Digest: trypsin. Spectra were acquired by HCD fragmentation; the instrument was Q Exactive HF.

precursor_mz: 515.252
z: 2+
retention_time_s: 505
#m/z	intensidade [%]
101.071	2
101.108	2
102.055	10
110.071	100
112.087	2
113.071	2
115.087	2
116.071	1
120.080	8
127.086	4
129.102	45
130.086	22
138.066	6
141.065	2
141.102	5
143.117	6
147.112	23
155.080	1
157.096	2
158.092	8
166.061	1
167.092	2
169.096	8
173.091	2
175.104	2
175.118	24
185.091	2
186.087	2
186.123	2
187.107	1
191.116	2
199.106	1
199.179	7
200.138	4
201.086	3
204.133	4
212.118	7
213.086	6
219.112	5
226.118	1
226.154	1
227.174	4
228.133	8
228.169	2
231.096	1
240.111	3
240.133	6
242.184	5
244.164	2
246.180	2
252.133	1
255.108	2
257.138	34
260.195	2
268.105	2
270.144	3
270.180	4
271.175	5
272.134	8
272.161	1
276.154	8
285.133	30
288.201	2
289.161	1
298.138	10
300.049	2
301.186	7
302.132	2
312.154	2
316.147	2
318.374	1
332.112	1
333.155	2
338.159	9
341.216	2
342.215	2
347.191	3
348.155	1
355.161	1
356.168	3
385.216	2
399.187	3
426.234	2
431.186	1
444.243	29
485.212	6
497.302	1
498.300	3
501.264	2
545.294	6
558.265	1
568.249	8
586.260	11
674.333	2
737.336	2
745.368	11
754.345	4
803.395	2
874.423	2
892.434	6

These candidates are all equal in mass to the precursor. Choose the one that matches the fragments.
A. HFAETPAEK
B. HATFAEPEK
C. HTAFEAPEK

A, namely HFAETPAEK. b and y ions matched to peaks: 13 for A, 4 for B and 6 for C.

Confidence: 99%
Marked peaks:
Imm-K: 101.108
Imm-E: 102.055
Imm-H: 110.071
Imm-F: 120.080
y1-H2O: 129.102
y1-NH3: 130.086
int. PA-CO: 141.102
y1: 147.112
int. PA: 169.096
int. AE-CO: 173.091
int. FA-CO: 191.116
int. TP: 199.106
int. AE: 201.086
int. ET-H2O: 213.086
int. FA: 219.112
int. ET: 231.096
int. TPA-H2O: 252.133
a2: 257.138
int. TPA: 270.144
y2: 276.154
b2: 285.133
int. PAE: 298.138
int. AET: 302.132
b6-H2O^2: 333.155
b3-H2O: 338.159
y3: 347.191
int. FAE: 348.155
b3: 356.168
int. AETP: 399.187
y4-H2O: 426.234
y4: 444.243
b4: 485.212
y5: 545.294
a5: 558.265
b5-H2O: 568.249
b5: 586.260
y6: 674.333
y7: 745.368
b7: 754.345
y8-H2O: 874.423
y8: 892.434